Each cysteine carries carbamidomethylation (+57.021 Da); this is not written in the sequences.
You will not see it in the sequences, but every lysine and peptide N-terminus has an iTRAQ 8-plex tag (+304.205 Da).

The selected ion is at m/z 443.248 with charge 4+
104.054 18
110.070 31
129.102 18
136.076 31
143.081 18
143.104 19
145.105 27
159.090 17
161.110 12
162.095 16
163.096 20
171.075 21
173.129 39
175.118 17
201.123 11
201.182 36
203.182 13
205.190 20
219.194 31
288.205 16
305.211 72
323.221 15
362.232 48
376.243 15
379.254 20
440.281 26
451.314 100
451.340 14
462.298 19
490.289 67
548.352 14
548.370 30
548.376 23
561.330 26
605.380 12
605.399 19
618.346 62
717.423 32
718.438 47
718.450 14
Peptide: GQAGVMGFP(+15.99)GPK, moderate; or GQAGVM(+15.99)GFPGPK, very low
Protein match: Collagen type I alpha 1 chain (COL1A1, A0ABI7YWL3) | Neutral mass: 1768.963 Da
Assignments (first sequence):
  451.314 y1
  548.370 y2
  605.399 y3
  718.438 y4
  362.232 b1
  490.289 b2
  561.330 b3
  618.346 b4
  717.423 b5
  462.298 a2
  143.081 internal P(+15.99)G-CO
  171.075 internal P(+15.99)G
  104.054 Imm-M
  305.211 cleaved tag

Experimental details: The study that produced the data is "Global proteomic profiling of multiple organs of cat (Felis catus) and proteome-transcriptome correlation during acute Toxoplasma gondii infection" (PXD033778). Species of origin: Felis catus. Digestion was done with trypsin. The peptides were measured on TripleTOF 5600.